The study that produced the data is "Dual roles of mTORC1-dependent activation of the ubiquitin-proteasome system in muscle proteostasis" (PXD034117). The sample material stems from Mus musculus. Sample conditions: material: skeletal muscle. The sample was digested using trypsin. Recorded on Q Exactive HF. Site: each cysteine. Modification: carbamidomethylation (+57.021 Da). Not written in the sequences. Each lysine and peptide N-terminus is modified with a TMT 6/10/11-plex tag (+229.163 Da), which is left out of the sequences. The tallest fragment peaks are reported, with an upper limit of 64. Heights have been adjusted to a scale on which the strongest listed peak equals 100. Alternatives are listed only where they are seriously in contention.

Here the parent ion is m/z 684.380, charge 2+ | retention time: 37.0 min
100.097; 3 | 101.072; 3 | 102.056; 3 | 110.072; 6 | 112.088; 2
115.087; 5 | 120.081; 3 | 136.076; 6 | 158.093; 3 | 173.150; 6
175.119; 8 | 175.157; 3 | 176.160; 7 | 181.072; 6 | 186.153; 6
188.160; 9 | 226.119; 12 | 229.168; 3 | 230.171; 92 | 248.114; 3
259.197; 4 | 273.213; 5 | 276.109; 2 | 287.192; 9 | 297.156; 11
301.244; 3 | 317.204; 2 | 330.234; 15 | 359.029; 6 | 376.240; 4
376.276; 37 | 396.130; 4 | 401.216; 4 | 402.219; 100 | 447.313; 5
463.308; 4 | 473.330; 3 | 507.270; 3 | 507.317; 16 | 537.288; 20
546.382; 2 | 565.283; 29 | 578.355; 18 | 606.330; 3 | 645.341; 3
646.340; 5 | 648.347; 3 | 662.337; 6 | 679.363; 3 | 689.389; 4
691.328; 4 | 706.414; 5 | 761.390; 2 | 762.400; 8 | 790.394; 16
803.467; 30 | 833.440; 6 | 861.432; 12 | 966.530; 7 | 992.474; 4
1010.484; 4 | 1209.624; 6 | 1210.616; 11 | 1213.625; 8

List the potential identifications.
* GDYPQAMK (0.90)

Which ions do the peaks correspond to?
y1 (376.276) | y2 (507.317) | y3 (578.355) | y4 (706.414) | y5 (803.467) | y6 (966.530) | b1 (287.192) | b2 (402.219) | b3 (565.283) | b4 (662.337) | b5 (790.394) | b6 (861.432) | b7 (992.474) | y4-NH3 (689.389) | a1 (259.197) | a3 (537.288) | a5 (762.400) | a6 (833.440) | internal-PQ (226.119) | internal-PQA (297.156) | immonium Q (101.072) | immonium Y (136.076) | tag ion (230.171)

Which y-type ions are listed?
y1, y2, y3, y4, y5 and y6.

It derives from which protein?
Stress-induced-phosphoprotein 1 (Stip1, Q60864), residues 374 to 381.

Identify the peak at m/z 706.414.
m/z: 706.414 | Ion: y4 | Description: the last 4 residues (QAMK), charge 1+

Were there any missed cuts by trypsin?
Missed sites: 0.